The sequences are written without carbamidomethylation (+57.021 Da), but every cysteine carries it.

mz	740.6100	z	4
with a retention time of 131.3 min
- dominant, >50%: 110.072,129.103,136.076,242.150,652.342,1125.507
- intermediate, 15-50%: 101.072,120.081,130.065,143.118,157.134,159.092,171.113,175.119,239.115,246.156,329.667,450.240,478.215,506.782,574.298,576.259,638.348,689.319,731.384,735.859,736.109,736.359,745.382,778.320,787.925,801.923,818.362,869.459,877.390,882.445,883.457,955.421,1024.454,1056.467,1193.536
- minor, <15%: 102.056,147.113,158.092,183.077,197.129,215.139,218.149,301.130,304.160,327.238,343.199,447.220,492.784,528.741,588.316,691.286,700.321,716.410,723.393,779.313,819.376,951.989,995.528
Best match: SRREEALGLYQWIYHTHEDAQEAR as its M+1 isotope (high, 90%)
Modifications: none | Formula: C129H192N40O41 | Backbone bonds with an ion: 15 of 23 | Protein match: Phosphatidylinositol 3,4,5-trisphosphate-dependent Rac exchanger 1 protein (PREX1, Q8TCU6) | Protein positions: 776-799 | Taxon: Homo sapiens | Residues whose order the peaks leave open: S1-E5, A6-G8, A20-E22
Explained peaks:
  110.072 H immonium
  242.150 int. ALG
  136.076 Y immonium
  652.342 b11++
  171.113 int. LG
  246.156 y2
  574.298 y5
  745.382 b12++
  159.092 W immonium
  955.421 y8
  801.923 b13++
  818.362 y7
  175.119 y1
  143.118 int. LG-CO
  883.457 b14++
  736.359 precursor-NH3++++ M+1
  689.319 y6
  1056.467 y9
  736.109 precursor-NH3++++
  735.859 precursor-H2O++++
  506.782 b9++
  239.115 int. HT
  478.215 y8++
  101.072 Q immonium
  450.240 b8++
  1193.536 y10
  882.445 b8-NH3
  329.667 b5++
  102.056 E immonium
  819.376 y13-H2O++
  588.316 b10++
  995.528 b9-NH3
  158.092 y1-NH3
  951.989 b15++
  301.130 int. YH
  528.741 y9++

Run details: Sample organism: Homo sapiens. Sample conditions: material: peripheral blood mononuclear cells; treatment: inflammatory stimulation; extract: cytoplasmic protein fraction; method: Q Exactive, shotgun LC-MS/MS. Enzyme: trypsin. Fragmentation: HCD.